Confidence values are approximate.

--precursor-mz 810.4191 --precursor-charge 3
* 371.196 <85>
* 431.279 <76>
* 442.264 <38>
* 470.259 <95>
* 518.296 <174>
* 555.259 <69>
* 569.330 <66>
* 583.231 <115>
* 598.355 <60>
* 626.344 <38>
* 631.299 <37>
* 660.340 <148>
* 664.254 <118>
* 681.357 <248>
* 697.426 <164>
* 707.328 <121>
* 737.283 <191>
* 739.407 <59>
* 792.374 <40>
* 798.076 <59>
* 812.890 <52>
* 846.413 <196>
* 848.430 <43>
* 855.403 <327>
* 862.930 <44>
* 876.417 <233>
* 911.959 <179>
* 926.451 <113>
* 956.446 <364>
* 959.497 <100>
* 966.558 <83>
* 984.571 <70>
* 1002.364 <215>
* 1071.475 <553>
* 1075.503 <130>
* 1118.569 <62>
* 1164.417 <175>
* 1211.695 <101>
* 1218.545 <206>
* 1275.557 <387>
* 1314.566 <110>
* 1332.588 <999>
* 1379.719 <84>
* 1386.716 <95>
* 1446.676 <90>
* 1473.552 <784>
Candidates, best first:
- VKPTTAVVTSLGGFDTC[Propionamide]YSGQVK	90%
Monoisotopic mass: 2428.2308 Da; Matched intensity: 51%; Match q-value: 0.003; Precursor neutral mass: 2428.235 Da; Order taken from the database: V1-A6, V8-S10, S19-K23
Assigned peaks:
internal-PTTAV	470.259
y5	518.296
b12-NH3++	569.330
b6	598.355
y6	681.357
b7	697.426
y7	855.403
y8	956.446
b10-H2O	966.558
b10	984.571
y9	1071.475
b13	1211.695
y10	1218.545
y11	1275.557
y12-H2O	1314.566
y12	1332.588

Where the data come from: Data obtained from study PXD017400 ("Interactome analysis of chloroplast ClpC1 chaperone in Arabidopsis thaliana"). The sample under study is from Arabidopsis thaliana. Recorded for this sample: material: rosette leaf, StrepTactin affinity eluate. Protein digestion was performed with trypsin. Mass spectrometer: Q Exactive.